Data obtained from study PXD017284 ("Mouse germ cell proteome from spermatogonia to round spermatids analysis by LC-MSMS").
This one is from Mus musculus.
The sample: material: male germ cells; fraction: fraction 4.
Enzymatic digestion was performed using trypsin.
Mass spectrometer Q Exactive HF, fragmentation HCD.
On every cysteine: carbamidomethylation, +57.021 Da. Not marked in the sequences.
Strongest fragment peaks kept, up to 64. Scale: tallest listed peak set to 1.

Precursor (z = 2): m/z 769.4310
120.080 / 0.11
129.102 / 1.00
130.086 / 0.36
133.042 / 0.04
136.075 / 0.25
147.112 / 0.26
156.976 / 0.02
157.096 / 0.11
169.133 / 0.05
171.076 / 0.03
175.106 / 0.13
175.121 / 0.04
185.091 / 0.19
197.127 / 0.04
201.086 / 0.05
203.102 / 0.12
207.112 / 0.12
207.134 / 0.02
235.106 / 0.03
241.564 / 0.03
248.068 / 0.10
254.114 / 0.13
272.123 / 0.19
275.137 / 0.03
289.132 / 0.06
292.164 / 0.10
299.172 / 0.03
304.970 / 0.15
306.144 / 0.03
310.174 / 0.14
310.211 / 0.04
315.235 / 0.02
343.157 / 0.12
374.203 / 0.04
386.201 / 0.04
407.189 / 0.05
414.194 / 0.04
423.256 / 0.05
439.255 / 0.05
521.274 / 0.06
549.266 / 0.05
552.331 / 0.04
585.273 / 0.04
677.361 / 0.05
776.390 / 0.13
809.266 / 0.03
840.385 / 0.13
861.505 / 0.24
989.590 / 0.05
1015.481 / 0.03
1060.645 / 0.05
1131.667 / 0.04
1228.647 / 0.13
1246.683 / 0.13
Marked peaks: [(147.112, "y1 +K"), (310.174, "y2 +Y"), (423.256, "y3 +L"), (861.505, "y7"), (989.590, "y8 +K"), (1060.645, "y9 +A"), (1131.667, "y10 +A"), (1246.683, "y11 +D"), (292.164, "b2 +YK"), (407.189, "b3 +D"), (549.266, "b5 +AA"), (677.361, "b6 +K"), (129.102, "y1-H2O"), (130.086, "y1-NH3"), (275.137, "b2-NH3"), (310.211, "PVI internal"), (386.201, "KDAA internal"), (439.255, "PVIE internal"), (136.075, "imm(Y)")]
Sequence: YKDAAKPVIELYK [0.99]
Chemical formula: C73H116N16O20
Share of listed intensity explained: 53%
Bonds covered: 8 of 12
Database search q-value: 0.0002
Protein match: Adenylate kinase 4, mitochondrial (Ak4, Q9WUR9)
Measured neutral mass: 1536.847 Da